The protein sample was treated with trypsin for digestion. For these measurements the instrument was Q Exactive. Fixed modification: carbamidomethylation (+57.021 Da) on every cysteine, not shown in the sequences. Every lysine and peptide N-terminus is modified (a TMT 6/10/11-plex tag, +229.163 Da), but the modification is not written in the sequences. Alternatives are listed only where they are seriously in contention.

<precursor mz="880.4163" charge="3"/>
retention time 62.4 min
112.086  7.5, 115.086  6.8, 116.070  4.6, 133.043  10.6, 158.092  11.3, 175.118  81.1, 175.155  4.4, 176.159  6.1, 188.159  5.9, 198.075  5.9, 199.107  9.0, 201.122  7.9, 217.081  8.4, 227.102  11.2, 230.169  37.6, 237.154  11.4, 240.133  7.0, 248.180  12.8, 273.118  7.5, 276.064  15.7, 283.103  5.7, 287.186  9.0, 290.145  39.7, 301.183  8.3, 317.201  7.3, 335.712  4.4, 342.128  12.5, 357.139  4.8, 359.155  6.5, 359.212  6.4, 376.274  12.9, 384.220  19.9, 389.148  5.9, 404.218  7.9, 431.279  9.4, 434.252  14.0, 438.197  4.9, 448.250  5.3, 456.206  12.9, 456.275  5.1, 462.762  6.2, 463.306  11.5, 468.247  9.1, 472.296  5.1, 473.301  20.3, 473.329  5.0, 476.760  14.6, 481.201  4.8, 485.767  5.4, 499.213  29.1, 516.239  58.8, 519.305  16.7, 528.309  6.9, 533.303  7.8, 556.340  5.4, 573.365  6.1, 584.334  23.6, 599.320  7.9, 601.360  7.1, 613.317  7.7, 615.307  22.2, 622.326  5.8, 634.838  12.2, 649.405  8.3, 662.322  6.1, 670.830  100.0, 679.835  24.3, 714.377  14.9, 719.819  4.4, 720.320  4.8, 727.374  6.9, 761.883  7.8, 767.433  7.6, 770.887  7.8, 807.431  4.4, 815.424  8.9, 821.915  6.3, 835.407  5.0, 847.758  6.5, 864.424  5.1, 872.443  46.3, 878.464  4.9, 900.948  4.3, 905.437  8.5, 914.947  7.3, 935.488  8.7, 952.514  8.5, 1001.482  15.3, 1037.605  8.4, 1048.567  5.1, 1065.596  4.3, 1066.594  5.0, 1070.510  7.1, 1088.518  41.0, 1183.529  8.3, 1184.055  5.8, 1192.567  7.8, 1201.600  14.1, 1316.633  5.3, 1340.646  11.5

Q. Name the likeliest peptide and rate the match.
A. SRQPS(ph)GAGLCDISEGTVVPEDR (99%)

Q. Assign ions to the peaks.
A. [(175.118, "y1"), (290.145, "y2"), (516.239, "y4"), (615.307, "y5"), (714.377, "y6"), (815.424, "y7"), (872.443, "y8"), (1001.482, "y9"), (1088.518, "y10"), (1201.600, "y11"), (1316.633, "y12"), (317.201, "b1"), (473.301, "b2"), (237.154, "b2^2"), (601.360, "b3"), (301.183, "b3^2"), (719.819, "b11^2"), (158.092, "y1-17"), (273.118, "y2-17"), (499.213, "y4-17"), (1070.510, "y10-18"), (456.275, "b2-17"), (584.334, "b3-17"), (767.433, "b5-98"), (384.220, "b5-98^2"), (448.250, "b7-98^2"), (952.514, "b8-98"), (476.760, "b8-98^2"), (1065.596, "b9-98"), (533.303, "b9-98^2"), (613.317, "b10-98^2"), (1340.646, "b11-98"), (670.830, "b11-98^2"), (727.374, "b12-98^2"), (770.887, "b13-98^2"), (835.407, "b14-98^2"), (573.365, "a3"), (847.758, "precursor-98^3"), (199.107, "internal PE-28"), (201.122, "internal IS"), (217.081, "internal SE"), (227.102, "internal PE"), (276.064, "internal CD"), (342.128, "internal PED"), (389.148, "internal LCD"), (112.086, "imm R-17"), (133.043, "imm C(cam)"), (230.169, "intact tag"), (720.320, "b11^2 M+1"), (1066.594, "b9-98 M+1")]

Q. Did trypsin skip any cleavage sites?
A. 1 found, after R2.

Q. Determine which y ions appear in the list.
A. y1, y2, y4, y5, y6, y7, y8, y9, y10, y11 and y12.

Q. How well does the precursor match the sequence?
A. The error is +0.4 ppm, given a calculated m/z of 880.4160.

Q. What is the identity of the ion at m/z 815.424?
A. m/z 815.424 is labelled y7, which refers to the last 7 residues (TVVPEDR), charge 1+.